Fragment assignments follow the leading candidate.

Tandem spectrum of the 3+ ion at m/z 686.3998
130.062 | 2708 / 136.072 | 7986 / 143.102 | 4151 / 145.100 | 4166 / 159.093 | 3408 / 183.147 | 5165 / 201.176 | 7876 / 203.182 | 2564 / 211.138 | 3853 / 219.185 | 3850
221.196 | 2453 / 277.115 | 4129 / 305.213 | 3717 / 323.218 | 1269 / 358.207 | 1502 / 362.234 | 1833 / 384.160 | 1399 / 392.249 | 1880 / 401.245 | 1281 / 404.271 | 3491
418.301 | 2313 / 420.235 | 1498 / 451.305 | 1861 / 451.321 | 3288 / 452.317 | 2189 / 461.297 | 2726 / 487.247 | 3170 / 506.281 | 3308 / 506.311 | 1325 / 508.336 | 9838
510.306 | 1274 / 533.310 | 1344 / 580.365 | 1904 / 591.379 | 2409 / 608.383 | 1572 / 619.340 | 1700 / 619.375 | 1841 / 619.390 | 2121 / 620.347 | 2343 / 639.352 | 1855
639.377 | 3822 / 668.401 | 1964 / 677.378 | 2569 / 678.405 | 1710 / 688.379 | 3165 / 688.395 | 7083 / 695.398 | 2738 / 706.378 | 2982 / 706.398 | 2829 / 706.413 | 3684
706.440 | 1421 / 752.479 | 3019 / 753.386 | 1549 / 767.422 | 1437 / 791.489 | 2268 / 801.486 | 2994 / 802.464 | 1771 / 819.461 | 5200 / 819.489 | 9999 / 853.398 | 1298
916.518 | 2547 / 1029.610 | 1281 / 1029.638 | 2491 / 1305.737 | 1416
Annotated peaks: 305.213 whole tag | 392.249 b1 | 451.321 y1 | 506.281 b2 | 508.336 y2 | 591.379 a3 | 619.375 b3 | 639.377 y3 | 688.395 b4-H2O | 706.398 b4 | 752.479 y4 | 791.489 a5 | 801.486 b5-H2O | 802.464 b5-NH3 | 819.489 b5 | 1029.638 b7 | 1305.737 b9
Candidates:
1. (itraq8)-SNLSLPLFELMGK(itraq8): 99%
Mods: an iTRAQ 8-plex tag on the N-terminus and an iTRAQ 8-plex tag on K13 | Share of listed intensity explained: 34% | Bond coverage: 10 of 12 | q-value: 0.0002 | Measured neutral mass: 2056.178 Da | Order not shown by the fragments: P6-L7, F8-E9

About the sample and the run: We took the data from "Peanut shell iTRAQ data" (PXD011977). Sample organism: Arachis hypogaea. Recorded for this sample: run type: fraction series; material: shell; extract: high-pH reversed-phase peptide fraction; itraq channels: mixed treatment conditions. Cleaved with trypsin. Acquisition instrument: TripleTOF 5600.